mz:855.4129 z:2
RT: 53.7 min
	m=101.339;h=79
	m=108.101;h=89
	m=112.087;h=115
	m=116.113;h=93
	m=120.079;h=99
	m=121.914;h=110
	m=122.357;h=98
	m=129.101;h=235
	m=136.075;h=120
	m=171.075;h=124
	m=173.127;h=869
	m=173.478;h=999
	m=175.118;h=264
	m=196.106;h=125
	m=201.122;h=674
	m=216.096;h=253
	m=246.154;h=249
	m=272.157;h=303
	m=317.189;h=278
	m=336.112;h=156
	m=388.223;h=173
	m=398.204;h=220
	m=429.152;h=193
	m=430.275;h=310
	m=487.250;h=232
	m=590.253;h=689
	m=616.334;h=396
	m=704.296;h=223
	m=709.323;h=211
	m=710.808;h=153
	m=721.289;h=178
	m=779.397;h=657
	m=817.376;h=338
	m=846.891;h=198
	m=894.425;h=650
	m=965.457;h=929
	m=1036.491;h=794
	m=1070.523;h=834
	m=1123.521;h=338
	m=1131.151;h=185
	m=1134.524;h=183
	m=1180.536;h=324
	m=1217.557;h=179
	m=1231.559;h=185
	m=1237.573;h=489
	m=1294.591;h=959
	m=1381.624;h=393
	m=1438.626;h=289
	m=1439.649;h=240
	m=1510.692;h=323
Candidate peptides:
* SLAGSGGGSAADYGELAAR | 99%
Modifications: none; Mass error: +5.6 ppm; Bonds covered: 16 of 18; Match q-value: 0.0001; Neutral mass: 1708.811 Da
Assigned peaks:
	m=101.339;h=79 "unassigned"
	m=108.101;h=89 "unassigned"
	m=112.087;h=115 "Imm-R-NH3"
	m=116.113;h=93 "unassigned"
	m=120.079;h=99 "unassigned"
	m=121.914;h=110 "unassigned"
	m=122.357;h=98 "unassigned"
	m=129.101;h=235 "unassigned"
	m=136.075;h=120 "Imm-Y"
	m=171.075;h=124 "unassigned"
	m=173.127;h=869 "a2"
	m=173.478;h=999 "unassigned"
	m=175.118;h=264 "y1"
	m=196.106;h=125 "unassigned"
	m=201.122;h=674 "b2"
	m=216.096;h=253 "internal AGS"
	m=246.154;h=249 "y2"
	m=272.157;h=303 "b3"
	m=317.189;h=278 "y3"
	m=336.112;h=156 "unassigned"
	m=388.223;h=173 "unassigned"
	m=398.204;h=220 "b5-H2O"
	m=429.152;h=193 "unassigned"
	m=430.275;h=310 "y4"
	m=487.250;h=232 "unassigned"
	m=590.253;h=689 "unassigned"
	m=616.334;h=396 "y6"
	m=704.296;h=223 "unassigned"
	m=709.323;h=211 "unassigned"
	m=710.808;h=153 "unassigned"
	m=721.289;h=178 "unassigned"
	m=779.397;h=657 "y7"
	m=817.376;h=338 "unassigned"
	m=846.891;h=198 "prec-NH3++"
	m=894.425;h=650 "y8"
	m=965.457;h=929 "y9"
	m=1036.491;h=794 "y10"
	m=1070.523;h=834 "unassigned"
	m=1123.521;h=338 "y11"
	m=1131.151;h=185 "unassigned"
	m=1134.524;h=183 "unassigned"
	m=1180.536;h=324 "y12"
	m=1217.557;h=179 "unassigned"
	m=1231.559;h=185 "unassigned"
	m=1237.573;h=489 "y13"
	m=1294.591;h=959 "y14"
	m=1381.624;h=393 "y15"
	m=1438.626;h=289 "y16"
	m=1439.649;h=240 "unassigned"
	m=1510.692;h=323 "unassigned"

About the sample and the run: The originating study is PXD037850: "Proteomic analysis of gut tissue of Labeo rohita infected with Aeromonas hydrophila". Derived from Labeo rohita. Sample conditions: material: intestine tissue; treatment: vehicle (PBS injection); time: 48 hours post infection. The enzyme used for digestion was trypsin. Acquisition: HCD on Orbitrap Fusion.